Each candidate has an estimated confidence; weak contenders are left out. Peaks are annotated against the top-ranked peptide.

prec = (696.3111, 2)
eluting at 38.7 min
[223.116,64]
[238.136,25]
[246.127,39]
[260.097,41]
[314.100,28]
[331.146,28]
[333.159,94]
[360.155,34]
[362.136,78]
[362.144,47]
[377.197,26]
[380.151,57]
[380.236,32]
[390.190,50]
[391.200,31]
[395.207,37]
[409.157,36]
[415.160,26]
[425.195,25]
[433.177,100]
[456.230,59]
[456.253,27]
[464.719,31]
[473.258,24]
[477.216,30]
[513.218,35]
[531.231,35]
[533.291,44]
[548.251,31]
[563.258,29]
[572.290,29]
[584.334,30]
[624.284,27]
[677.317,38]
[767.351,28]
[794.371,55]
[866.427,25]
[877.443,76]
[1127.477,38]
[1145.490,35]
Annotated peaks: y(5) (533.291), y(7) +NM[Oxidation] (794.371), b(3) +ESY (380.151), b(10) (1145.490), y(8)-64 (877.443), b(3)-18 (362.136), b(4)-18 (433.177), b(10)-18 (1127.477), internal AFN (333.159), internal FNM[Oxidation] (409.157), internal NM[Oxidation]KS (477.216)
ID: ESYAFNM[Oxidation]KSAVE (prob. 90%)
Modified residues: oxidation on M7; Elemental formula: C60H90N14O22S; Calculated mass: 1390.6075 Da; Mass error: +0.1 ppm; Share of listed intensity explained: 40%; Bonds covered: 4 of 11; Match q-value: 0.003; Specificity: one end was not made by the enzyme

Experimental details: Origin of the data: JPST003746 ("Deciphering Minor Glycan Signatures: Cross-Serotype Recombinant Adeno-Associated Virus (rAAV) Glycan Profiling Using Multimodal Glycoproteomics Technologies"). Conditions of this sample: organism: adeno-associated virus (recombinant vector); strain: AAV serotype 5; material: purified recombinant AAV vector preparation. The peptides come from proteins digested with Asp-N. Spectrometer: timsTOF fleX MALDI-2.